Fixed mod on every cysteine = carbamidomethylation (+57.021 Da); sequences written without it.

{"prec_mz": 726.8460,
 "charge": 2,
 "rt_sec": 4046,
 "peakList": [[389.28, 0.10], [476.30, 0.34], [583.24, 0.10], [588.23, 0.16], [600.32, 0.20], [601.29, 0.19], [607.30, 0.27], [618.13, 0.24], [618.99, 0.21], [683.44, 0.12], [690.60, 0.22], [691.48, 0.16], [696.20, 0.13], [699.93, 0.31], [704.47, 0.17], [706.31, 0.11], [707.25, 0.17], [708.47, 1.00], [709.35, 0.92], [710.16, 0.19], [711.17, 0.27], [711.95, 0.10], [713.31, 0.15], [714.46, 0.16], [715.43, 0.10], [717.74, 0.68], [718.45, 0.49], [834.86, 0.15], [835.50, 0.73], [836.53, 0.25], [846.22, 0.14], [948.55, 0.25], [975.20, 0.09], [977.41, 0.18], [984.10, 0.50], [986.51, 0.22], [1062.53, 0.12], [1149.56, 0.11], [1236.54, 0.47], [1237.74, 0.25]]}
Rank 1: SESSNLLDMSIEK
Confidence: very strong, 99%
Other candidates: n/a
Formula: C59H101N15O25S | Mass error: -2.7 ppm | From protein: DNA-directed RNA polymerase subunit alpha (rpoA, O51455) | Location: 258-270 | Species: Borreliella burgdorferi | Measured neutral mass: 1451.677 Da | Stretches of unproven order: L7-D8, I11-K13
Fragment assignments: y7 = 835.50; precursor-H2O++ = 717.74; y11 = 1236.54; y4 = 476.30; y5 = 607.30; y7 iso1 = 836.53; y8 = 948.55; b6 = 618.13; b6-H2O = 600.32; b9 = 977.41; b7-H2O = 713.31; y12++ = 683.44; y9 = 1062.53; y10 = 1149.56; y3 = 389.28

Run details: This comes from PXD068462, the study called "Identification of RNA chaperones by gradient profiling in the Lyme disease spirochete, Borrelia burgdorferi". The sample was taken from Borreliella burgdorferi. Recorded for this sample: run type: fraction series; strain: B31-5A4; material: cell lysate; medium: BSK-II medium; extract: glycerol gradient 10-40% fraction; fraction: fraction 5. The protease used was trypsin. Acquired on LTQ Orbitrap Velos with CID. Fragment masses are of low resolution, good to about 0.5 m/z.